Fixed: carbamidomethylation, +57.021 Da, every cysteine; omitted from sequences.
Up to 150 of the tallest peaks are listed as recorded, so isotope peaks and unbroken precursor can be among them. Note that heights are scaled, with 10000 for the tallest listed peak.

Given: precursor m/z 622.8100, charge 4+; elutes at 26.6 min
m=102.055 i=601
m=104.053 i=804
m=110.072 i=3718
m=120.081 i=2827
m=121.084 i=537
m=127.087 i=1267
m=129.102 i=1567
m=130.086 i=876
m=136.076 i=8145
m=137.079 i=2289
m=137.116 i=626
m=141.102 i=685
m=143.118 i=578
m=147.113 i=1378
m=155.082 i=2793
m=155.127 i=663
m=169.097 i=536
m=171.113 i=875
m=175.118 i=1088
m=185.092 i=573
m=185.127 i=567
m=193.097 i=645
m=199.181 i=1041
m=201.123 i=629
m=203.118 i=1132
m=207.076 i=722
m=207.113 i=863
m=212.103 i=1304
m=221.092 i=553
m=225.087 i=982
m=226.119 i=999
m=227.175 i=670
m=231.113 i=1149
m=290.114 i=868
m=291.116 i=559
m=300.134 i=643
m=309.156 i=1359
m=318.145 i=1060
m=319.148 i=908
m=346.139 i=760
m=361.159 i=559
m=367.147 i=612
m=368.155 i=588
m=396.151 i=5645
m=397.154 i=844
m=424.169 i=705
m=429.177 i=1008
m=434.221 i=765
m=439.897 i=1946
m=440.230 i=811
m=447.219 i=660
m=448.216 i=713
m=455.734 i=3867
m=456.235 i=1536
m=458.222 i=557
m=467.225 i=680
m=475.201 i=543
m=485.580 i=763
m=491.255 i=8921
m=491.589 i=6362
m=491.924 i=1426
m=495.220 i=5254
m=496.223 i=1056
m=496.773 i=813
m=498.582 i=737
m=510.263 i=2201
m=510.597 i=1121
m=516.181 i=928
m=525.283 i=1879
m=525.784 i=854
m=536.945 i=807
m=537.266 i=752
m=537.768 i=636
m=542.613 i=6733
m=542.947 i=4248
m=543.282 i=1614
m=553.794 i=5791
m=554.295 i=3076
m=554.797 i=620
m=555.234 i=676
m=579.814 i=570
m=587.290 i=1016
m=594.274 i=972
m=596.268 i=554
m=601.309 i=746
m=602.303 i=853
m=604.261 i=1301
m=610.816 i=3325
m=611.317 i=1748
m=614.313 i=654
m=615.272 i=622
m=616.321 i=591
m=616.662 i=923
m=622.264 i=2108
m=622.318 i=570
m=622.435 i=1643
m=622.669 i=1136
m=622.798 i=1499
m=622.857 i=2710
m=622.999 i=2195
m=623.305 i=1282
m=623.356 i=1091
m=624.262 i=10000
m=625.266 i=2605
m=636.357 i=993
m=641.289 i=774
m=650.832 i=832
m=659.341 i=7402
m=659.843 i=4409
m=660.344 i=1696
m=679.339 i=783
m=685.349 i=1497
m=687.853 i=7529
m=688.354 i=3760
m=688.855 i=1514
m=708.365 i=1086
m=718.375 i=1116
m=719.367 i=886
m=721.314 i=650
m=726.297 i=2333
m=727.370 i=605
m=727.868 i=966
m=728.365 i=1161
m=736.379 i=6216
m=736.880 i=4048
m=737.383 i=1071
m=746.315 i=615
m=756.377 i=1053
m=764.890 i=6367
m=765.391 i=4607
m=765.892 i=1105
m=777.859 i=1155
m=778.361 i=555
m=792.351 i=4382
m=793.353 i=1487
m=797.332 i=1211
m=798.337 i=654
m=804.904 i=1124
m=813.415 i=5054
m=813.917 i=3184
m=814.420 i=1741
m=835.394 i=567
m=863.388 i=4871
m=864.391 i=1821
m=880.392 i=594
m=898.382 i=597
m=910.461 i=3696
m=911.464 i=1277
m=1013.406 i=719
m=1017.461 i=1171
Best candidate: [Acetyl]-SEHVEPAAPGPGPNGGGGGPAPARGPR (99%)
Modified residues: acetylation on the N-terminus | Formula: C105H162N36O35 | Error: +4.2 ppm | Share of listed intensity explained: 61% | Protein: Membralin (TMEM259, Q4ZIN3) | Residues: 2-28 | Species: Homo sapiens | Observed mass: 2487.211 Da
Fragment annotation: 102.055: a1, 110.072: imm(H), 127.087: int(PG-CO), 141.102: int(PA-CO), 155.082: int(PG), 169.097: int(PA), 175.118: y1, 212.103: int(PN), 226.119: int(APG), 309.156: int(PGPG), 361.159: b6 2+, 396.151: b3, 397.154: b3 M+1, 439.897: y15 3+, 440.230: y15 3+ M+1, 467.225: a4, 491.255: y17 3+, 491.589: y17 3+ M+1, 491.924: y17 3+ M+2, 495.220: b4, 496.223: b4 M+1, 496.773: y11 2+, 510.263: y18 3+, 510.597: y18 3+ M+1, 525.283: y12 2+, 525.784: y12 2+ M+1, 542.613: y19 3+, 542.947: y19 3+ M+1, 543.282: y19 3+ M+2, 553.794: y13 2+, 554.295: y13 2+ M+1, 554.797: y13 2+ M+2, 602.303: y14-NH3 2+, 610.816: y14 2+, 611.317: y14 2+ M+1, 636.357: y6-NH3, 650.832: y15-NH3 2+, 659.341: y15 2+, 659.843: y15 2+ M+1, 660.344: y15 2+ M+2, 679.339: y16-NH3 2+, 687.853: y16 2+, 688.354: y16 2+ M+1, 688.855: y16 2+ M+2, 721.314: b6, 727.868: y17-NH3 2+, 728.365: y17-NH3 2+ M+1, 736.379: y17 2+, 736.880: y17 2+ M+1, 737.383: y17 2+ M+2, 756.377: y18-NH3 2+, 764.890: y18 2+, 765.391: y18 2+ M+1, 765.892: y18 2+ M+2, 792.351: b7, 793.353: b7 M+1, 804.904: y19-NH3 2+, 813.415: y19 2+, 813.917: y19 2+ M+1, 814.420: y19 2+ M+2, 835.394: a8, 863.388: b8, 864.391: b8 M+1, 1017.461: b10

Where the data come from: Species: Homo sapiens. Sample conditions: strain: HEK293; material: cells; extract: total proteome; method: SILAC labelling; fraction: 03. The digestion used trypsin. Ion dissociation was performed by HCD.